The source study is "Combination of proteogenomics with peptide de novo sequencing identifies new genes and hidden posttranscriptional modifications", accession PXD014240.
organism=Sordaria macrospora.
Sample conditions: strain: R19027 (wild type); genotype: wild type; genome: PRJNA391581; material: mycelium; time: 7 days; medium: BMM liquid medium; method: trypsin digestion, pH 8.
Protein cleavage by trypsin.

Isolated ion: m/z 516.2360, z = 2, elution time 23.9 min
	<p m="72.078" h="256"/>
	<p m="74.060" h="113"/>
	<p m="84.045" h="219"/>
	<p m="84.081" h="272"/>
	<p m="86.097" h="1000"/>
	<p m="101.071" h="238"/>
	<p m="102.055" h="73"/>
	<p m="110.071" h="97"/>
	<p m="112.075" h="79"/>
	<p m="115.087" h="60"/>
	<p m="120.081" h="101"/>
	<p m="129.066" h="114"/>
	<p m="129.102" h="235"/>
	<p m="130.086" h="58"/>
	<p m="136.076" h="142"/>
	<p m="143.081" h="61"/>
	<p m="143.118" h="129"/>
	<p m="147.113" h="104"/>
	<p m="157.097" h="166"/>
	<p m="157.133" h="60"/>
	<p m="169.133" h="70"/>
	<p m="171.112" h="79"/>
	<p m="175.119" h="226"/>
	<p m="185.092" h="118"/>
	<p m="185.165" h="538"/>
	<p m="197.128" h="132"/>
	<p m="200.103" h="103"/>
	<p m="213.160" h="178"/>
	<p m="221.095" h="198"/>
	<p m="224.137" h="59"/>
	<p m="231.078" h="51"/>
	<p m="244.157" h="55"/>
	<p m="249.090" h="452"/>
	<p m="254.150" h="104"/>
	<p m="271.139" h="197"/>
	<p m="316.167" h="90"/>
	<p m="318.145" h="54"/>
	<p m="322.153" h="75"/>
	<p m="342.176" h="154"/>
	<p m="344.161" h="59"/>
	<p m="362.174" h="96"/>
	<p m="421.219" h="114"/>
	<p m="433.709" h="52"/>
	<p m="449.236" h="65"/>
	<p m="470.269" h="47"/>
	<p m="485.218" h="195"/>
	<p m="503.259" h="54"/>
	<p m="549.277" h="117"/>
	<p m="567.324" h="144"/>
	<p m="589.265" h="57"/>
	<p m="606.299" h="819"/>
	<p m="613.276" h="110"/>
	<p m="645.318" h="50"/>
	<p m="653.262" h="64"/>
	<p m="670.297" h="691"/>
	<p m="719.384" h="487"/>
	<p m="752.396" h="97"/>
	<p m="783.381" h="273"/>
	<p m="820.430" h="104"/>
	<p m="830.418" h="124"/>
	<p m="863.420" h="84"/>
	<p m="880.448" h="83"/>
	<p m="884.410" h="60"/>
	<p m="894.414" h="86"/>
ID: M(+15.99)TLGQYM(+15.99)R
Estimated confidence: 0.99
Modified residues: oxidation on M1 and oxidation on M7; Elemental formula: C42H70N12O14S2; Calculated mass: 1030.4576 Da; Precursor error: -0.1 ppm; Share of listed intensity explained: 56%; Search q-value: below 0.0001; From protein: Beta-lactamase-related domain-containing protein (SMACR_05655, A0A8S8ZLG5); Residues: 212-219
Identified fragments: 74.06 (immonium T); 84.05 (immonium Q-NH3); 86.10 (immonium L/I); 101.07 (immonium Q); 136.08 (immonium Y); 175.12 (y1); 185.09 (b2-CH4SO); 221.10 (a2); 231.08 (b2-H2O); 249.09 (b2); 322.15 (y2); 344.16 (b3-H2O); 362.17 (b3); 421.22 (y3-CH4SO); 433.71 (y7-H2O^2); 485.22 (y3); 549.28 (y4-CH4SO); 606.30 (y5-CH4SO); 613.28 (y4); 670.30 (y5); 719.38 (y6-CH4SO); 783.38 (y6); 820.43 (y7-CH4SO)